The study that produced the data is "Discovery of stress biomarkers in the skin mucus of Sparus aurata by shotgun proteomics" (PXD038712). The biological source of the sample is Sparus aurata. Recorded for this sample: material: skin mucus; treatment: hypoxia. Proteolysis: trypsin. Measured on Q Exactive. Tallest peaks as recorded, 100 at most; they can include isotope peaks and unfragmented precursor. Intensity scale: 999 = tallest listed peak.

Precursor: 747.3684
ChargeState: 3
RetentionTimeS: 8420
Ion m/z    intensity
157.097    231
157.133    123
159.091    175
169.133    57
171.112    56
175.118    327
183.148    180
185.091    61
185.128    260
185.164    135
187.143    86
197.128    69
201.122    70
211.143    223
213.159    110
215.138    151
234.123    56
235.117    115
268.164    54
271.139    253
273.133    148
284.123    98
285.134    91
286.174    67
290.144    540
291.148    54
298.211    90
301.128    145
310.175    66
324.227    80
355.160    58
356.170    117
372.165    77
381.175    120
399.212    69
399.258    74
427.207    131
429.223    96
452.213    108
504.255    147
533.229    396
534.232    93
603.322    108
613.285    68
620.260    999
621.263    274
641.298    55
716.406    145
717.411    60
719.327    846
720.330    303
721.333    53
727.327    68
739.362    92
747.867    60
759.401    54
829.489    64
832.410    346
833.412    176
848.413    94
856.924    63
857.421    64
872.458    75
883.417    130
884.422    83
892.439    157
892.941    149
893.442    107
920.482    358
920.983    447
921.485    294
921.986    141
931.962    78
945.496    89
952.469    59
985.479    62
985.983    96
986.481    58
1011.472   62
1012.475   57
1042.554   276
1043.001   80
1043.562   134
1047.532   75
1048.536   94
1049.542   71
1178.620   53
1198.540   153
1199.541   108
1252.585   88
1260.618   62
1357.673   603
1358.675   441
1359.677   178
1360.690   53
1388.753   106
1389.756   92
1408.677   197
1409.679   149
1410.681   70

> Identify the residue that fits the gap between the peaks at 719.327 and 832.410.
The step is 113.083; leucine or isoleucine (L/I) has residue mass 113.084 and matches it.

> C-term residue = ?
It is arginine (R).

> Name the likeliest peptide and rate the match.
- GVNWAAFHPSMPLIVSGADDR (prob. 99%)

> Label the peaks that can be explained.
* 175.118 = y1
* 290.144 = y2
* 533.229 = y5
* 620.260 = y6
* 719.327 = y7
* 832.410 = y8
* 945.496 = y9
* 1042.554 = y10
* 1260.618 = y12
* 1357.673 = y13
* 856.924 = y16^2
* 892.439 = y17^2
* 985.479 = y18^2
* 157.097 = b2
* 271.139 = b3
* 883.417 = b8
* 1198.540 = b11
* 1408.677 = b13
* 739.362 = y14-NH3^2
* 848.413 = y16-NH3^2
* 183.148 = PL-CO internal
* 185.091 = PS internal
* 185.164 = IV-CO internal
* 211.143 = PL internal
* 213.159 = IV internal
* 235.117 = HP internal
* 273.133 = NW-CO internal
* 285.134 = FH internal
* 301.128 = NW internal
* 324.227 = PLI internal
* 356.170 = AFH internal
* 372.165 = NWA internal
* 427.207 = AAFH internal
* 159.091 = immonium W
* 291.148 = y2 13C
* 534.232 = y5 13C
* 621.263 = y6 13C
* 720.330 = y7 13C
* 721.333 = y7 13C2
* 833.412 = y8 13C
* 857.421 = y16^2 13C
* 884.422 = b8 13C
* 892.941 = y17^2 13C
* 893.442 = y17^2 13C2
* 985.983 = y18^2 13C
* 986.481 = y18^2 13C2
* 1043.562 = y10 13C
* 1199.541 = b11 13C
* 1358.675 = y13 13C
* 1359.677 = y13 13C2
* 1360.690 = y13 13C3
* 1409.679 = b13 13C
* 1410.681 = b13 13C2
Likely also present: LALTPPADAPIGEYILVGHYK/3 at m/z 746.74, with b2 185.128, b3 298.211, y2 310.175, b4 399.258, y4 504.255, y5 603.322, y6 716.406, y7 829.489, y10 1178.620, y12 1388.753